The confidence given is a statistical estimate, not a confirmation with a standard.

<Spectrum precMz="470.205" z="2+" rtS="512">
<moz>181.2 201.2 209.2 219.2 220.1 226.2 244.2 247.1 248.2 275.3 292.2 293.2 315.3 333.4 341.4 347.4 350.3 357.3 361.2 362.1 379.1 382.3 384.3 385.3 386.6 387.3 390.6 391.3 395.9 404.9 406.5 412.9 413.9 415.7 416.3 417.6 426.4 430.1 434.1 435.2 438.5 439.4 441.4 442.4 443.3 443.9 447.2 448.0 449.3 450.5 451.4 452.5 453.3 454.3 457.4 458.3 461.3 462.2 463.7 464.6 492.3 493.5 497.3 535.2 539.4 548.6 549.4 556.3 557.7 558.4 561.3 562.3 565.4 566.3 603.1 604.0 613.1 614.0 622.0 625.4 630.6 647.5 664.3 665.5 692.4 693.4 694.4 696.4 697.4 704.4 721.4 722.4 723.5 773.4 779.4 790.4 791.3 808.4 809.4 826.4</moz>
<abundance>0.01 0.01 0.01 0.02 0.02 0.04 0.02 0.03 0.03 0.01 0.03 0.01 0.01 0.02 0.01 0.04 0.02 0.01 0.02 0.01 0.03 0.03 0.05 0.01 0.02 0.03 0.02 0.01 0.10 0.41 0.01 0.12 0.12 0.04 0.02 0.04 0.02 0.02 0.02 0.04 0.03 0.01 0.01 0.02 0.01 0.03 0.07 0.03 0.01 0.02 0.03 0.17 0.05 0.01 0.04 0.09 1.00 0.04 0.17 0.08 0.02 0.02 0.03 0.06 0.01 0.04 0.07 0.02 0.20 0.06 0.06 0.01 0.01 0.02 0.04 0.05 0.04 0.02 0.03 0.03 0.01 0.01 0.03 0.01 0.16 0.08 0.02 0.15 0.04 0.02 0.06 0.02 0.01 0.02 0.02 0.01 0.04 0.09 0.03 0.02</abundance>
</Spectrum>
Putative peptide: C[Carbamidomethyl]SMREGSL
Assignment confidence: 99%
Other candidates: n/a
Formula: C35H62N12O14S2
Calculated mass: 938.3950 Da
Matched intensity: 41%
Cleavages seen: 7 of 7
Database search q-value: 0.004
Protein: Netrin-G2 (NTNG2, Q96CW9)
Position in protein: 296-303
Protein's organism: Homo sapiens
Precursor neutral mass: 938.395 Da
Order not fixed by the main ion series: none
Assignments:
m/z 219.2: y2
m/z 379.1: b3
m/z 404.9: b7++ or y4
m/z 461.3: parent-H2O++
m/z 535.2: b4
m/z 561.3: y5
m/z 562.3: y5 isotope
m/z 664.3: b5
m/z 665.5: b5 isotope
m/z 692.4: y6
m/z 693.4: y6 isotope
m/z 721.4: b6
m/z 722.4: b6 isotope
m/z 779.4: y7
m/z 791.3: b7-NH3
m/z 808.4: b7
m/z 809.4: b7 isotope

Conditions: This sample is of Homo sapiens origin. The sample: strain: Expi293F; material: purified protein from PI-PLC-released cell supernatant; genotype: transient expression of HA-NTNG2; extract: HA affinity purification, in-gel chymotrypsin digest. Digestion enzyme: chymotrypsin. Instrument | LTQ Orbitrap Velos. Fragment masses are of low resolution, good to about 0.5 m/z.